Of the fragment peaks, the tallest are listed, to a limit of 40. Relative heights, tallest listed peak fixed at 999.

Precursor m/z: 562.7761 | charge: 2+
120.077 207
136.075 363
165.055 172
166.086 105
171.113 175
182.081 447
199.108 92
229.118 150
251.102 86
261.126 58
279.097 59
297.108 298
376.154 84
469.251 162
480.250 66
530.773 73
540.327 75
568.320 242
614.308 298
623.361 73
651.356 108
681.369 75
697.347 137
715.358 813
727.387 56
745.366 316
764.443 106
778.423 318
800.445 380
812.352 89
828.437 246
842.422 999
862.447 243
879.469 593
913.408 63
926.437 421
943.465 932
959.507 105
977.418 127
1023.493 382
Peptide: TPNRVM(+15.99)LDY
Posterior probability: 0.99
Modified residues: oxidation on M6; Precursor error: +4.0 ppm; Share of listed intensity explained: 71%; Backbone bonds with an ion: 7 of 8; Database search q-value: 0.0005; Neutral mass: 1123.538 Da; Residues whose order the peaks leave open: N3-R4
Fragment ions: 136.075 immonium Y, 171.113 a2, 182.081 y1, 199.108 b2, 229.118 internal LD, 261.126 internal M(+15.99)L, 279.097 y2-H2O, 297.108 y2, 376.154 internal M(+15.99)LD, 469.251 b4, 530.773 p-CH4SO^2, 540.327 a5, 568.320 b5, 614.308 internal PNRVM(+15.99), 651.356 b6-CH4SO, 697.347 b6-H2O, 715.358 b6, 727.387 internal PNRVM(+15.99)L, 764.443 b7-CH4SO, 800.445 a7, 828.437 b7, 862.447 y7-CH4SO, 879.469 b8-CH4SO, 926.437 y7, 943.465 b8, 1023.493 y8

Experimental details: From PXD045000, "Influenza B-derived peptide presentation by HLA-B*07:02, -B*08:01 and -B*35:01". Species: Homo sapiens. Experimental condition: strain: C1R.B*35:01; material: B-lymphoblastoid cells; genotype: transfected with HLA-B*35:01; treatment: uninfected; extract: HLA class I peptides immunopurified with W6/32 antibody; fraction: pool 7. Digestion: none; peptides measured without protease treatment. Source instrument: Q Exactive.